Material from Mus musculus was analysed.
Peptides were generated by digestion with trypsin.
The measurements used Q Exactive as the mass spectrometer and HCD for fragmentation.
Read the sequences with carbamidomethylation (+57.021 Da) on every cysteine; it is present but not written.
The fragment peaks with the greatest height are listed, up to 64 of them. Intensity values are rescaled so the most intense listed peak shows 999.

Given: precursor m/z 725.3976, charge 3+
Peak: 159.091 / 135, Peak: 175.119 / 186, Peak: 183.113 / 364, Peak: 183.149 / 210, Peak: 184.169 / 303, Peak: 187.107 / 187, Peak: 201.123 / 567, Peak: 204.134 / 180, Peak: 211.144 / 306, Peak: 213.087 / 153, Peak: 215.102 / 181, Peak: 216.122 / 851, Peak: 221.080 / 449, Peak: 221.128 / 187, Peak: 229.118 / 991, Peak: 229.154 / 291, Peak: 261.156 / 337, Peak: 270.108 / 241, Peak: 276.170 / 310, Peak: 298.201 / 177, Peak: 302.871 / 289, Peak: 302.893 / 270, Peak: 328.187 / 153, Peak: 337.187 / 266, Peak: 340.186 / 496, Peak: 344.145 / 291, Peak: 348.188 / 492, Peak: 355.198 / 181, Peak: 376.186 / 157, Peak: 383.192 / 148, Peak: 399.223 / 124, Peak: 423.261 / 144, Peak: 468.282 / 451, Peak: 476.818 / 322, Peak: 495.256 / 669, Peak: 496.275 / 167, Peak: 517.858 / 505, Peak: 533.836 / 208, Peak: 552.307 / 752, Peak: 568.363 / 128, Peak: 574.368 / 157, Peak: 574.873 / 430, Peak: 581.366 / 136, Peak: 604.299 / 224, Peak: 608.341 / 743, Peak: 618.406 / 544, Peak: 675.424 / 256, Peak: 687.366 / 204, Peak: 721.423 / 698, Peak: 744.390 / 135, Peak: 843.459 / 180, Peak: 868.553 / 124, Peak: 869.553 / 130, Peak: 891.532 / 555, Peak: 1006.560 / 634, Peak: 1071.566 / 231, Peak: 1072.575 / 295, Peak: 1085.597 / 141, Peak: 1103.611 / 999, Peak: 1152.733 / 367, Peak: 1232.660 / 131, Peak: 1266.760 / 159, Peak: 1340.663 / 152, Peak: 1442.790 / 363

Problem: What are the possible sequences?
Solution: LDVEFKPLEPN(deam)GILLFSGGK
Certainty: firm, 99%

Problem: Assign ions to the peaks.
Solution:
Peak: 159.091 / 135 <n/a>, Peak: 175.119 / 186 <n/a>, Peak: 183.113 / 364 <n/a>, Peak: 183.149 / 210 <internal PL-CO>, Peak: 184.169 / 303 <n/a>, Peak: 187.107 / 187 <y2-NH3>, Peak: 201.123 / 567 <a2>, Peak: 204.134 / 180 <y2>, Peak: 211.144 / 306 <internal PL>, Peak: 213.087 / 153 <internal PN(deam)>, Peak: 215.102 / 181 <internal DV>, Peak: 216.122 / 851 <n/a>, Peak: 221.080 / 449 <n/a>, Peak: 221.128 / 187 <n/a>, Peak: 229.118 / 991 <b2>, Peak: 229.154 / 291 <n/a>, Peak: 261.156 / 337 <y3>, Peak: 270.108 / 241 <internal PN(deam)G>, Peak: 276.170 / 310 <internal FK>, Peak: 298.201 / 177 <n/a>, Peak: 302.871 / 289 <n/a>, Peak: 302.893 / 270 <n/a>, Peak: 328.187 / 153 <b3>, Peak: 337.187 / 266 <n/a>, Peak: 340.186 / 496 <internal PLE>, Peak: 344.145 / 291 <internal DVE>, Peak: 348.188 / 492 <y4>, Peak: 355.198 / 181 <n/a>, Peak: 376.186 / 157 <internal VEF>, Peak: 383.192 / 148 <internal PN(deam)GI>, Peak: 399.223 / 124 <internal N(deam)GIL>, Peak: 423.261 / 144 <n/a>, Peak: 468.282 / 451 <internal KPLE>, Peak: 476.818 / 322 <n/a>, Peak: 495.256 / 669 <y5>, Peak: 496.275 / 167 <internal PN(deam)GIL>, Peak: 517.858 / 505 <n/a>, Peak: 533.836 / 208 <n/a>, Peak: 552.307 / 752 <y11++>, Peak: 568.363 / 128 <n/a>, Peak: 574.368 / 157 <n/a>, Peak: 574.873 / 430 <n/a>, Peak: 581.366 / 136 <n/a>, Peak: 604.299 / 224 <b5>, Peak: 608.341 / 743 <y6>, Peak: 618.406 / 544 <n/a>, Peak: 675.424 / 256 <n/a>, Peak: 687.366 / 204 <n/a>, Peak: 721.423 / 698 <y7>, Peak: 744.390 / 135 <n/a>, Peak: 843.459 / 180 <n/a>, Peak: 868.553 / 124 <n/a>, Peak: 869.553 / 130 <n/a>, Peak: 891.532 / 555 <y9>, Peak: 1006.560 / 634 <y10>, Peak: 1071.566 / 231 <b9>, Peak: 1072.575 / 295 <b9 M+1>, Peak: 1085.597 / 141 <y11-H2O>, Peak: 1103.611 / 999 <y11>, Peak: 1152.733 / 367 <n/a>, Peak: 1232.660 / 131 <y12>, Peak: 1266.760 / 159 <n/a>, Peak: 1340.663 / 152 <b12>, Peak: 1442.790 / 363 <y14>